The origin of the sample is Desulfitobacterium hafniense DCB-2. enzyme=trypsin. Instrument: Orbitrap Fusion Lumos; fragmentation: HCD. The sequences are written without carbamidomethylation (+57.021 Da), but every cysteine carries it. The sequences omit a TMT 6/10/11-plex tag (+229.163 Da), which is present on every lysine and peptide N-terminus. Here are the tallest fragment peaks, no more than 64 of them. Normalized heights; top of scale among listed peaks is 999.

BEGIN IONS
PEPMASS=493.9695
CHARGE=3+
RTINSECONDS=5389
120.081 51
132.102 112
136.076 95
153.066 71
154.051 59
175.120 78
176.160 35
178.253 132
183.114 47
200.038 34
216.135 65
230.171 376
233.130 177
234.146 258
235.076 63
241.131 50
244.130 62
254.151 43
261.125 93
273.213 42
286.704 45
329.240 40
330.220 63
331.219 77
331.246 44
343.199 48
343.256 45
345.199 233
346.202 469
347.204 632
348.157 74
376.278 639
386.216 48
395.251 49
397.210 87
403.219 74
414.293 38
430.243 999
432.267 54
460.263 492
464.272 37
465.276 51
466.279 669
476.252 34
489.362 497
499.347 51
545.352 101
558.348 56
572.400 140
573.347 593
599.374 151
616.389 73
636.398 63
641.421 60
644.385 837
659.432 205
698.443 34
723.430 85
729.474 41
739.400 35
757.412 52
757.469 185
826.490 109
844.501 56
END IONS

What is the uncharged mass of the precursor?
Take the m/z, subtract 1.00728, multiply what remains by 3, and you get 1478.887 Da.

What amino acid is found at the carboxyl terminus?
It is lysine (K).

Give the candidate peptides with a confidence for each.
TEIALSM[Oxidation]LK
Probability correct: 99%

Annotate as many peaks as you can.
230.17 is cleaved tag; 331.22 is b1; 376.28 is y1; 432.27 is a2; 460.26 is b2; 489.36 is y2; 545.35 is a3; 572.40 is y3-CH4SO; 573.35 is b3; 616.39 is a4; 636.40 is y3; 644.39 is b4; 659.43 is y4-CH4SO; 723.43 is y4; 729.47 is a5; 757.47 is b5; 826.49 is b6-H2O; 844.50 is b6

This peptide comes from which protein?
Transposase (Dhaf_4711, B8FXV5), residues 257 to 265.

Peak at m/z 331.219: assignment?
The peak at m/z 331.219 comes from b1, that is, the first residue (T), charge 1+.

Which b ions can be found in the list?
b1, b2, b3, b4, b5 and b6.